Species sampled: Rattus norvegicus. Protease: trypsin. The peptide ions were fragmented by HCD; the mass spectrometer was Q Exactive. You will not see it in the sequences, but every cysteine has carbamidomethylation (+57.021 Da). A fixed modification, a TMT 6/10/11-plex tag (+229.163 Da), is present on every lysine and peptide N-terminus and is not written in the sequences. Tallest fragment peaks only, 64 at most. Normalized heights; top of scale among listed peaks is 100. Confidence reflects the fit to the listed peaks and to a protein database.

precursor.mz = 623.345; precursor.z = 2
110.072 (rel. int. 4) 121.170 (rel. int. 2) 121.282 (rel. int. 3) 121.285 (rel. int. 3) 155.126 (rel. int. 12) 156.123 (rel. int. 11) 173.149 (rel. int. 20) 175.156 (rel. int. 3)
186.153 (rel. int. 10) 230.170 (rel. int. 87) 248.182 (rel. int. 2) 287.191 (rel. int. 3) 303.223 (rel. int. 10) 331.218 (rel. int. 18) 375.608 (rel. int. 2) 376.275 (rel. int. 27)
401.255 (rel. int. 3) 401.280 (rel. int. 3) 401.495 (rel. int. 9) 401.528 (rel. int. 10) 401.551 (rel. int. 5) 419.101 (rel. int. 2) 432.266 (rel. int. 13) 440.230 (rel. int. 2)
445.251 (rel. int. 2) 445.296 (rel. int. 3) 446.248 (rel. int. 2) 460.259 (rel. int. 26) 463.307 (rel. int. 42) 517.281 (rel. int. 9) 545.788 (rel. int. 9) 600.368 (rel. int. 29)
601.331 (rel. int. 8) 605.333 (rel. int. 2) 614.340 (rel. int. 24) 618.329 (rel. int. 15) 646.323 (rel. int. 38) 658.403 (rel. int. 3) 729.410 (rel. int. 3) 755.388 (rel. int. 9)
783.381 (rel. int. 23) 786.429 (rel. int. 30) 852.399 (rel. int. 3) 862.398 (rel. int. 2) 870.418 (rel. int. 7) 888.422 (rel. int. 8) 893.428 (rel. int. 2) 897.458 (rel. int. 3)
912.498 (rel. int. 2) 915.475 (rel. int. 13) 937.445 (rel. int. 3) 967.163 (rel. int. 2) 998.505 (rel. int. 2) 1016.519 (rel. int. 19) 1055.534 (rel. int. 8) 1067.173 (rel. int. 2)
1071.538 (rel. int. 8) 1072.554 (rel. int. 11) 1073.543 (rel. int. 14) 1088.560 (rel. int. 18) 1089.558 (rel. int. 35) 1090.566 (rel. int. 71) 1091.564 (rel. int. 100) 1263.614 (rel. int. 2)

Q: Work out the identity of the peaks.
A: 376.275: y1 +K; 463.307: y2 +S; 600.368: y3 +H; 729.410: y4 +E; 786.429: y5 +G; 915.475: y6 +E; 331.218: b1 +T; 460.259: b2 +E; 517.281: b3 +G; 646.323: b4 +E; 783.381: b5 +H; 870.418: b6 +S; 445.296: y2-18; 897.458: y6-18; 852.399: b6-18; 303.223: a1; 432.266: a2; 618.329: a4; 755.388: a5; 614.340: precursor-18^2; 110.072: imm(H); 230.170: tag ion

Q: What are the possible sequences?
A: TEGEHSK
Confidence: 0.99

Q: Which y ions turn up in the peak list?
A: y1, y2, y3, y4, y5 and y6.

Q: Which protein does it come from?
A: TIP41-like protein (Tiprl, A2VCX1), residues 96 to 102; the same sequence is also encoded elsewhere (other genes: 1).

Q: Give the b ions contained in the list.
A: b1, b2, b3, b4, b5 and b6.

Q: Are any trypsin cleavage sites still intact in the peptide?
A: No missed cleavages.